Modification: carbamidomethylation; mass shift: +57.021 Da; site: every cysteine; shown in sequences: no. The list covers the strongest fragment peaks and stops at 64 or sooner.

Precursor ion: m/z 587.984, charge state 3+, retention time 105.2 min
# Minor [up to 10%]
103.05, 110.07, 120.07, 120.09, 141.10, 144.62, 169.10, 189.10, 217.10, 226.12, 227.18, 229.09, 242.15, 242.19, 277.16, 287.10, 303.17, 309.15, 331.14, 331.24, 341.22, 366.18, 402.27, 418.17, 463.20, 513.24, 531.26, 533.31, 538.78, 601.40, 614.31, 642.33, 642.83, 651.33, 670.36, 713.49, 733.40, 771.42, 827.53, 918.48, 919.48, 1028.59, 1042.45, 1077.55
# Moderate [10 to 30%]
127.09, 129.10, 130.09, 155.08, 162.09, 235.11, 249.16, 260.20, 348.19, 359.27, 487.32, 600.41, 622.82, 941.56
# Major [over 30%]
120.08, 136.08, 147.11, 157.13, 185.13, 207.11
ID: IAYLGPAGTFTHMAALK, probability 99%
Mods: none
Formula: C82H128N20O21S
Intensity explained: 73%
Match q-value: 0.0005
Matched peaks: 120.08 immonium F; 136.08 immonium Y; 147.11 y1; 185.13 b2; 207.11 internal AY-CO; 157.13 a2; 130.09 y1-NH3; 260.20 y2; 129.10 y1-H2O; 235.11 internal AY; 155.08 internal GP; 249.16 internal YL-CO; 127.09 internal GP-CO; 348.19 b3; 622.82 y12++; 651.33 y13++; 110.07 immonium H; 141.10 internal PA-CO; 533.31 y5; 226.12 internal GPA; 642.83 y13-NH3++; 402.27 y4; 771.42 y7; 277.16 internal YL; 614.31 y12-NH3++; 242.19 y2-H2O; 331.24 y3; 538.78 y10++; 169.10 internal PA; 918.48 y8; 670.36 y6; 642.33 y13-H2O++

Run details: Protease used: trypsin. Instrument: Q Exactive; fragmentation: HCD.